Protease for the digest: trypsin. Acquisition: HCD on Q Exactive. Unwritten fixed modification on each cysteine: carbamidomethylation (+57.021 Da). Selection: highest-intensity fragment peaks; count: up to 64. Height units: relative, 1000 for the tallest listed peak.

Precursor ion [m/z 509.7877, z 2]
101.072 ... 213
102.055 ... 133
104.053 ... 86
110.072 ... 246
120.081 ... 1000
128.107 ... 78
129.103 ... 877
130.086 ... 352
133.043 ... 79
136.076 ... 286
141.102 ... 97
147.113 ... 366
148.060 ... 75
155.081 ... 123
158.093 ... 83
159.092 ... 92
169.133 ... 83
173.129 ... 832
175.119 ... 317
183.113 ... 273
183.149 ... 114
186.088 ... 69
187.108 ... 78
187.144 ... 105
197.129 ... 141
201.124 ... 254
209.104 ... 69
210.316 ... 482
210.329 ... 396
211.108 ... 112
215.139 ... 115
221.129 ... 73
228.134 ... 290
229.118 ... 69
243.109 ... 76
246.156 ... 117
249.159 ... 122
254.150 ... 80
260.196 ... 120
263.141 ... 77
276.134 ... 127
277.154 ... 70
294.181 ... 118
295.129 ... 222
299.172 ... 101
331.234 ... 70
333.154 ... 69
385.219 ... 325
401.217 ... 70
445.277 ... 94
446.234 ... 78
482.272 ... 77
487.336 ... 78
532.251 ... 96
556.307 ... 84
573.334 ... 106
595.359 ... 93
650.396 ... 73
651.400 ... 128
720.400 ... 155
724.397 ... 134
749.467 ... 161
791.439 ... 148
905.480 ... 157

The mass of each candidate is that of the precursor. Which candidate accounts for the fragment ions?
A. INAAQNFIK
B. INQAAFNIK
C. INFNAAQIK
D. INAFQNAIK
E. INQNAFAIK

D, INAFQNAIK. Matches among the b and y ions: 7 for A, 5 for B, 5 for C, 11 for D and 6 for E.

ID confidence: 0.99
Annotation: imm(F) = 120.081; y1-H2O = 129.103; y1 = 147.113; y1-NH3 = 130.086; b2 = 228.134; imm(Q) = 101.072; y8 = 905.480; y6 = 720.400; y7 = 791.439; y2 = 260.196; b2-NH3 = 211.108; y5 = 573.334; b3 = 299.172; y4 = 445.277; y5-NH3 = 556.307; b4 = 446.234; y3 = 331.234; NAF internal = 333.154